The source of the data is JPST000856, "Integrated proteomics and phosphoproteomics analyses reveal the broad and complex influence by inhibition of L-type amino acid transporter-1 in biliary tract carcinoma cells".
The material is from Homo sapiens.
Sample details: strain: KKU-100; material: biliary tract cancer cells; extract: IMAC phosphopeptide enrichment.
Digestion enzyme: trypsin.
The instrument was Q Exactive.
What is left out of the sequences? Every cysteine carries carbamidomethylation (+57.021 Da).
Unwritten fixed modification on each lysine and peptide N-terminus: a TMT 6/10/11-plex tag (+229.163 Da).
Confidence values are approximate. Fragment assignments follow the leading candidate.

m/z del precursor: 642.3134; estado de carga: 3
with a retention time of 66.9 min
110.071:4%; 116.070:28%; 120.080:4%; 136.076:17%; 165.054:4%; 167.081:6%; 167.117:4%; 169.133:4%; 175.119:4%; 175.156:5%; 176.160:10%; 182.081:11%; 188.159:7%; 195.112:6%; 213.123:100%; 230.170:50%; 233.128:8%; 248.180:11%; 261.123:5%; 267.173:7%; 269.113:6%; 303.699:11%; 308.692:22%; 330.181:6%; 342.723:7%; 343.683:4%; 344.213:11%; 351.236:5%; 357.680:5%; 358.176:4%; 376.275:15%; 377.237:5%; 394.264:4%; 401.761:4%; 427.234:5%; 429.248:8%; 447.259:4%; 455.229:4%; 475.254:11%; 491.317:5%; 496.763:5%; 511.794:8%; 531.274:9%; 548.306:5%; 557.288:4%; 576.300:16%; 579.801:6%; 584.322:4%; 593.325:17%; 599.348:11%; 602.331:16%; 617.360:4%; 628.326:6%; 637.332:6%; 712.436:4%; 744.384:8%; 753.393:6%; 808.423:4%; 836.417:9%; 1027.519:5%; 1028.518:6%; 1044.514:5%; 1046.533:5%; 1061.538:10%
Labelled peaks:
116.070 y1 +P
213.123 y2 +P
344.213 b1 +N
475.254 b2 +M
576.300 b3 +T
836.417 b5 +PY
496.763 b6++ +R
195.112 y2-H2O
1061.538 b7-H3PO4
531.274 b7-H3PO4++
579.801 b8-H3PO4++
628.326 b9-H3PO4++
447.259 a2
548.306 a3
808.423 a5
358.176 internal PPY
455.229 internal PPPY
136.076 immonium Y
230.170 tag ion
Suggested sequence: NMTPYRS[+79.9663]PPPYVPP
Reliability: 80%
Close rivals: NMTPYRSPPPY[+79.9663]VPP (confidence 20%)
Source protein: Dystroglycan 1 (DAG1, Q14118)
Location: 882-895